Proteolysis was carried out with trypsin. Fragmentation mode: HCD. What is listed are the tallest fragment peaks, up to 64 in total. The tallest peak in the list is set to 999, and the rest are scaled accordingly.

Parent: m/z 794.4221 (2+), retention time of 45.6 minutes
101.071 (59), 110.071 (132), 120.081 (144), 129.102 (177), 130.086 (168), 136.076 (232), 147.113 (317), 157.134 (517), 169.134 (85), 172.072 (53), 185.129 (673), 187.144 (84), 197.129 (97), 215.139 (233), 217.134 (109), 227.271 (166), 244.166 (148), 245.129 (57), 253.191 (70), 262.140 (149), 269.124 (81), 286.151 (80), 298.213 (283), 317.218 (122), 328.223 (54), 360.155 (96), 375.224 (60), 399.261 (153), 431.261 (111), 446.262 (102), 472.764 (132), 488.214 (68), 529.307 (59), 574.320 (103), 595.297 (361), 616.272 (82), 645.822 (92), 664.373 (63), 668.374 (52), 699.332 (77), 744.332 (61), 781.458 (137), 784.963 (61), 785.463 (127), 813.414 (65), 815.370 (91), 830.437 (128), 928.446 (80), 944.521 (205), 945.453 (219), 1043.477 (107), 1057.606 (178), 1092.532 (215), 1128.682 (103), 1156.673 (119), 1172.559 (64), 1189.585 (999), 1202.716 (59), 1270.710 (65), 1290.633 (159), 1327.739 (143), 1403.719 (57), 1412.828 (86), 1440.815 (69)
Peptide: ALLTPFDQQQALDK
Confidence in the match: 99%
Could also be: none in contention
PTMs: none
Formula: C71H114N18O23
Precursor mass error: -0.5 ppm
Cleavages seen: 10 of 13
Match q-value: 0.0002
Precursor neutral mass: 1586.830 Da
Order not fixed by the main ion series: A1-L2, F6-D7
Matched peaks:
101.071 59 Imm-Q
110.071 132 ?
120.081 144 Imm-F
129.102 177 y1-H2O
130.086 168 y1-NH3
136.076 232 ?
147.113 317 y1
157.134 517 a2
169.134 85 ?
172.072 53 ?
185.129 673 b2
187.144 84 internal LT-CO
197.129 97 internal LT-H2O
215.139 233 internal LT
217.134 109 internal PF-CO
227.271 166 ?
244.166 148 ?
245.129 57 internal PF
253.191 70 ?
262.140 149 y2
269.124 81 ?
286.151 80 ?
298.213 283 b3
317.218 122 ?
328.223 54 internal LLT
360.155 96 internal PFD
375.224 60 y3
399.261 153 b4
431.261 111 ?
446.262 102 y4
472.764 132 ?
488.214 68 internal PFDQ
529.307 59 ?
574.320 103 y5
595.297 361 y10²⁺
616.272 82 internal PFDQQ
645.822 92 y11²⁺
664.373 63 ?
668.374 52 ?
699.332 77 ?
744.332 61 internal PFDQQQ
781.458 137 ?
784.963 61 ?
785.463 127 ?
813.414 65 y7-NH3
815.370 91 ?
830.437 128 y7
928.446 80 y8-NH3
944.521 205 ?
945.453 219 ?
1043.477 107 ?
1057.606 178 ?
1092.532 215 y9
1128.682 103 ?
1156.673 119 ?
1172.559 64 y10-NH3
1189.585 999 y10
1202.716 59 ?
1270.710 65 ?
1290.633 159 y11
1327.739 143 ?
1403.719 57 y12
1412.828 86 ?
1440.815 69 ?